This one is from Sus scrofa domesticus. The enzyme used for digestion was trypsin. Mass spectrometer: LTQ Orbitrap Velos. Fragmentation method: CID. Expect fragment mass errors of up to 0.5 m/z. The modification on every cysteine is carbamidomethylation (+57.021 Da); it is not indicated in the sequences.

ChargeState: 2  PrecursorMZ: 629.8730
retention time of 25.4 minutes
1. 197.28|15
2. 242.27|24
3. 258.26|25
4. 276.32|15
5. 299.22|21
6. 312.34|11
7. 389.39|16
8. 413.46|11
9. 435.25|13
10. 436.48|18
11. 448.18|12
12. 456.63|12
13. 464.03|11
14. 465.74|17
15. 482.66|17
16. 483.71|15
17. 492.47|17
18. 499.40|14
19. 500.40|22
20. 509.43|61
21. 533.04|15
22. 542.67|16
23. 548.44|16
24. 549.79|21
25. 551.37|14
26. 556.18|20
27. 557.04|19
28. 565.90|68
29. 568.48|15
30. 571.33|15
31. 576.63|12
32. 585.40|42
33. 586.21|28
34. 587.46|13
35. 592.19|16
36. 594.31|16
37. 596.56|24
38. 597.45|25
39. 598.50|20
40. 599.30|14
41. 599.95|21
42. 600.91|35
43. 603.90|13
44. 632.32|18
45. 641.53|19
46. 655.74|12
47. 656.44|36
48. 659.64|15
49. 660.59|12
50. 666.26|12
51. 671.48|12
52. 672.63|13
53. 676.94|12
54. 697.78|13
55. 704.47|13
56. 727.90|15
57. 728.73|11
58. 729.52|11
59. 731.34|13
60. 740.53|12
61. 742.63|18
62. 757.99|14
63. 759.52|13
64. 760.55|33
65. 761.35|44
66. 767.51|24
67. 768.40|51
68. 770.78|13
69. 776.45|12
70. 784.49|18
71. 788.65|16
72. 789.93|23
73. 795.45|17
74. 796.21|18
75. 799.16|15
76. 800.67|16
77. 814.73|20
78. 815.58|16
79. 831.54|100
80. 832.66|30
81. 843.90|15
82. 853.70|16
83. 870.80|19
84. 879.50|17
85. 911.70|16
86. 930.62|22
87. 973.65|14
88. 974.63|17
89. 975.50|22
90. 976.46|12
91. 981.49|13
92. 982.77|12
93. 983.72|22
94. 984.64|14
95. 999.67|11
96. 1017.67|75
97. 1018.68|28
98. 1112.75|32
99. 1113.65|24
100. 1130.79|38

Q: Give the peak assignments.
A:
- 242.27: b2
- 258.26: y2-H2O
- 276.32: y2
- 312.34: b3-NH3
- 389.39: y3
- 499.40: b5
- 500.40: y4-H2O or y9-H2O^2
- 509.43: y9^2
- 565.90: y10^2
- 760.55: y6
- 831.54: y7
- 832.66: y7 isotope
- 930.62: y8
- 983.72: b9
- 984.64: b9 isotope
- 999.67: y9-H2O
- 1017.67: y9
- 1018.68: y9 isotope
- 1112.75: b10
- 1113.65: b10 isotope
- 1130.79: y10

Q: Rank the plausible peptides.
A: KLSVAKNELEK, 0.99

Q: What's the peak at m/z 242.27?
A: The identity of the m/z 242.27 peak is b2: the first 2 residues (KL), charge 1+.

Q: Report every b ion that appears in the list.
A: b2, b5, b9 and b10.

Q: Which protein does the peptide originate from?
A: Leucine zipper protein 2 (LUZP2, A0A8D0WZU1), residues 184 to 194.

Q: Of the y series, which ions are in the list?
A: y2, y3, y6, y7, y8, y9 and y10.